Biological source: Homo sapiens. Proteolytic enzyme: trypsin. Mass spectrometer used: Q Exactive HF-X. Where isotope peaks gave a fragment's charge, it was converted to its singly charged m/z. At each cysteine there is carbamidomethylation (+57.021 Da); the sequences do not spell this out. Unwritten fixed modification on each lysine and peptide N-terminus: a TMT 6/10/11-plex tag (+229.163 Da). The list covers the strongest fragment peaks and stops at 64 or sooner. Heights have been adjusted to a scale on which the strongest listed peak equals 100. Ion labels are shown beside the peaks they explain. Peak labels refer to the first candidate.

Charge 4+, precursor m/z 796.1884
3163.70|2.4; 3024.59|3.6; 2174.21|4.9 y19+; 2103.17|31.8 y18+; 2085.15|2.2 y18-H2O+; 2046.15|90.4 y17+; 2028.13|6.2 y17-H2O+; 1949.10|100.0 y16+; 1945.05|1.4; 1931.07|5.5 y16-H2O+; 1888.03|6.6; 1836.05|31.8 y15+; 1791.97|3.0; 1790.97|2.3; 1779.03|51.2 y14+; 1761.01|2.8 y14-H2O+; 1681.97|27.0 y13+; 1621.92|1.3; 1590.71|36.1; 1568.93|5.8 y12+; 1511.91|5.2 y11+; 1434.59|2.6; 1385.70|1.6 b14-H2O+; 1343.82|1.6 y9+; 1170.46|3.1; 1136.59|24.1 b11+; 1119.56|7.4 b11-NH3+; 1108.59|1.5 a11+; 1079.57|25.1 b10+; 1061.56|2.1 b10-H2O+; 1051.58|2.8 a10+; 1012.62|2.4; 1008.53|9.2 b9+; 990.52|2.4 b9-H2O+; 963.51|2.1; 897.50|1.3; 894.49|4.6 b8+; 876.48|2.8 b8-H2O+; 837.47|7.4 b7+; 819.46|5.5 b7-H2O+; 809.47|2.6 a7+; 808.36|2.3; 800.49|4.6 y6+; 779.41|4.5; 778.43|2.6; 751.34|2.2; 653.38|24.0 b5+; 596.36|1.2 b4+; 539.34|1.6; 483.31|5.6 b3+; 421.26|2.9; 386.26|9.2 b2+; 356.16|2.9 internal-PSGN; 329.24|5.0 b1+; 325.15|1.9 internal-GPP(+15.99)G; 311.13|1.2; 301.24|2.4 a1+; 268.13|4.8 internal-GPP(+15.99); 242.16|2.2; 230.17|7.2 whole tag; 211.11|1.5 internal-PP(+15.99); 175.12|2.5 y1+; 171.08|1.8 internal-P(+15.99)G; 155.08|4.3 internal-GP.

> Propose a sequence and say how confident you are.
#1 VGPP(+15.99)GPSGNAGPP(+15.99)GPP(+15.99)GPAGKEGGKGPR (good)